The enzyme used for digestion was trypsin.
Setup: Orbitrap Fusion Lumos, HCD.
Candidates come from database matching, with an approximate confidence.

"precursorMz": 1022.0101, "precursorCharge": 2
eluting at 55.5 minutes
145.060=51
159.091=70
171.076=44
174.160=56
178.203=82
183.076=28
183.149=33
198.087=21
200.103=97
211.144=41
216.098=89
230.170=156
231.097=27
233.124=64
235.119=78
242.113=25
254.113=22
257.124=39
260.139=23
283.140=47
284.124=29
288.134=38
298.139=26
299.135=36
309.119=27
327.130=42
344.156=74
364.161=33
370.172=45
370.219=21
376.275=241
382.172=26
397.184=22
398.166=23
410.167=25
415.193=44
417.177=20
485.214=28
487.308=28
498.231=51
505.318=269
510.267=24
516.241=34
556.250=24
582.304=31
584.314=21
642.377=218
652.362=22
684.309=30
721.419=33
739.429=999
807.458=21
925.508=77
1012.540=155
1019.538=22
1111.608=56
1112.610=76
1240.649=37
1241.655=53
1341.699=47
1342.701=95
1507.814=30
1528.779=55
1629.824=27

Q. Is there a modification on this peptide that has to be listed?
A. Yes, namely a TMT 6/10/11-plex tag on K16.

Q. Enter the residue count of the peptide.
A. The peptide is 16 residues long.

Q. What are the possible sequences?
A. SGAQATWTEVSWPHEK(+229.16) (high, 99%)

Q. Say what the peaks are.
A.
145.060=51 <b2>
159.091=70 <immonium W>
171.076=44 <none>
174.160=56 <none>
178.203=82 <none>
183.076=28 <none>
183.149=33 <none>
198.087=21 <b3-H2O>
200.103=97 <AQ internal>
211.144=41 <none>
216.098=89 <b3>
230.170=156 <cleaved tag>
231.097=27 <TE internal>
233.124=64 <none>
235.119=78 <PH internal>
242.113=25 <none>
254.113=22 <none>
257.124=39 <GAQ internal>
260.139=23 <TW-CO internal>
283.140=47 <none>
284.124=29 <none>
288.134=38 <TW internal>
298.139=26 <none>
299.135=36 <none>
309.119=27 <none>
327.130=42 <b4-NH3>
344.156=74 <b4>
364.161=33 <PHE internal>
370.172=45 <none>
370.219=21 <none>
376.275=241 <y1>
382.172=26 <none>
397.184=22 <b5-H2O>
398.166=23 <b5-NH3>
410.167=25 <none>
415.193=44 <b5>
417.177=20 <WTE internal>
485.214=28 <none>
487.308=28 <y2-H2O>
498.231=51 <b6-H2O>
505.318=269 <y2>
510.267=24 <none>
516.241=34 <b6>
556.250=24 <none>
582.304=31 <none>
584.314=21 <none>
642.377=218 <y3>
652.362=22 <none>
684.309=30 <b7-H2O>
721.419=33 <y4-H2O>
739.429=999 <y4>
807.458=21 <none>
925.508=77 <y5>
1012.540=155 <y6>
1019.538=22 <none>
1111.608=56 <y7>
1112.610=76 <y7 isotope>
1240.649=37 <y8>
1241.655=53 <y8 isotope>
1341.699=47 <y9>
1342.701=95 <none>
1507.814=30 <none>
1528.779=55 <none>
1629.824=27 <none>

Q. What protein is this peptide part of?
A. Hemopexin (Hpx, Q91X72), residues 385 to 400.

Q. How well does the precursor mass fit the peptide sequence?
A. Using the theoretical m/z of 1022.0103, one obtains an error of -0.2 ppm.

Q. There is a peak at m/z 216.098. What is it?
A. For m/z 216.098, the assignment is b3: the first 3 residues (SGA), charge 1+.